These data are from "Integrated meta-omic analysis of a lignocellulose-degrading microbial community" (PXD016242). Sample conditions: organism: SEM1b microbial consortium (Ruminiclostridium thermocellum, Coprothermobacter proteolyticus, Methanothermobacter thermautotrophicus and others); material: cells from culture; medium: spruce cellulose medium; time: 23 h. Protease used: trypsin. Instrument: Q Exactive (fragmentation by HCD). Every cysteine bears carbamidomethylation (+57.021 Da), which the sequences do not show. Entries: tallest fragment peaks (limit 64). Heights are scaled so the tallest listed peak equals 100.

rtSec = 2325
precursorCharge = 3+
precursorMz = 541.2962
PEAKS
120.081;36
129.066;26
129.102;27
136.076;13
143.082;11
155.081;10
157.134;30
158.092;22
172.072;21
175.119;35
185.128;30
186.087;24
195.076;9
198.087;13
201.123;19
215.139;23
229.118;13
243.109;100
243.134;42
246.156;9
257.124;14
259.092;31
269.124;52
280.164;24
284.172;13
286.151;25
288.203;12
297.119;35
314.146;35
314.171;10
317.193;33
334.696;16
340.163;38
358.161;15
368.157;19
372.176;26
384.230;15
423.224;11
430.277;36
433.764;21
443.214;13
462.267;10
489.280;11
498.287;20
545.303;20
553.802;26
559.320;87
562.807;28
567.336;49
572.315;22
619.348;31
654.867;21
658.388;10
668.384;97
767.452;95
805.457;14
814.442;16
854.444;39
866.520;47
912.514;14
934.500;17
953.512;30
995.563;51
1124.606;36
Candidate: AGNAALEEVVTHIAAR
Assignment confidence: very high, 99%
Explained intensity: 71%; From protein: 2-isopropylmalate synthase (leuA, A3DF94); Position in protein: 235-250; Organism: Acetivibrio thermocellus; Precursor neutral mass: 1620.867 Da
Peak assignments:
b2 129.066
internal-AA 143.082
internal-AL-28 157.134
y1-17 158.092
internal-GN 172.072
y1 175.119
internal-AL 185.128
internal-NA 186.087
internal-VT 201.123
internal-LE-28 215.139
internal-EV 229.118
b3 243.109
internal-LE 243.134
y2 246.156
internal-NAA 257.124
internal-EE 259.092
y5^2+ 284.172
a4 286.151
b4-17 297.119
b4 314.146
internal-ALE 314.171
y3 317.193
y6^2+ 334.696
internal-EEV 358.161
b5-17 368.157
internal-LEE 372.176
y7^2+ 384.230
y4 430.277
y8^2+ 433.764
internal-ALEE 443.214
y9-18^2+ 489.280
y9^2+ 498.287
y10-18^2+ 553.802
y10^2+ 562.807
y5 567.336
y11^2+ 619.348
y12^2+ 654.867
y6 668.384
y7 767.452
y8 866.520
y9 995.563
y10 1124.606